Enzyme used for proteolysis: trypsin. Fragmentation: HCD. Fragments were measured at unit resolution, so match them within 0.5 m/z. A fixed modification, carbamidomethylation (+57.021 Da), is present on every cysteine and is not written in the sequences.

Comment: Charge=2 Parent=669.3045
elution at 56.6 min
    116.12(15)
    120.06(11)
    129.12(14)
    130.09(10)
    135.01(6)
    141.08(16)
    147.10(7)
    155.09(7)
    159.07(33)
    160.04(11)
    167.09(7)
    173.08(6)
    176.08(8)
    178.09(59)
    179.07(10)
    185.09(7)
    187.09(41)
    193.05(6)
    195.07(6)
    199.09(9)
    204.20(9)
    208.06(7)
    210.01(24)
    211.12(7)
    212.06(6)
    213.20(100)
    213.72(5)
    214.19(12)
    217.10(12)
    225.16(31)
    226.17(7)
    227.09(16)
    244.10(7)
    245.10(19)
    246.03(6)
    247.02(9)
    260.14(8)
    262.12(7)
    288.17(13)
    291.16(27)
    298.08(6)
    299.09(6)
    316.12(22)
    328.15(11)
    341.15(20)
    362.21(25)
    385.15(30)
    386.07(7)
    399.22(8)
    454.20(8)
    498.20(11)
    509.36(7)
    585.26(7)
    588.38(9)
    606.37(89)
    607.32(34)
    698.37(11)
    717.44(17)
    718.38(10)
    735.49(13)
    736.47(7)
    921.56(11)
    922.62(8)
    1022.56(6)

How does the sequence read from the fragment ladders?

Since the precursor at m/z 669.3045 has charge 2+, its neutral mass is 1336.594 Da.

Reading from the C-terminal end, the y series starts at water plus a proton (19.018):
y1 147.10: +128.08 = K/Q
y2 204.20: +57.10 = G
y3 291.16: +86.96 = S
y4 362.21: +71.05 = A
y5 509.36: +147.15 = F
y6 606.37: +97.01 = P
y7 735.49: +129.12 = E
y8 921.56: +186.07 = W
y9 1022.56: +101.00 = T
Between the last y ion and the whole peptide (MH+): 315.04 = a gap that could be E + W

The b series goes from the N-terminus, and its starting value is a proton (1.007):
b ion 187.09: +186.08 = a gap that could be W, or A + D, or E + G, or S + V
b ion 316.12: +129.03 = E

Result: (186.08 Da)ETWEPFASG(K/Q), incomplete where a mass is shown.

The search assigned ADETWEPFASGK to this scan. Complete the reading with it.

186.08: AD, 186.064 by calculation
Peptide mass: 1336.594 Da (calculated).

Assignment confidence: 0.99
Fragment assignments:
120.06 → Imm-F
129.12 → y1-H2O+
147.10 → y1+
187.09 → b2+
204.20 → y2+
288.17 → a3+
291.16 → y3+
298.08 → b3-H2O+
299.09 → b3-NH3+
316.12 → b3+
362.21 → y4+
399.22 → b4-H2O+
509.36 → y5+
585.26 → b5-H2O+
588.38 → y6-H2O+
606.37 → y6+
607.32 → y6+ iso1
717.44 → y7-H2O+
735.49 → y7+
736.47 → y7+ iso1
921.56 → y8+
922.62 → y8+ iso1
1022.56 → y9+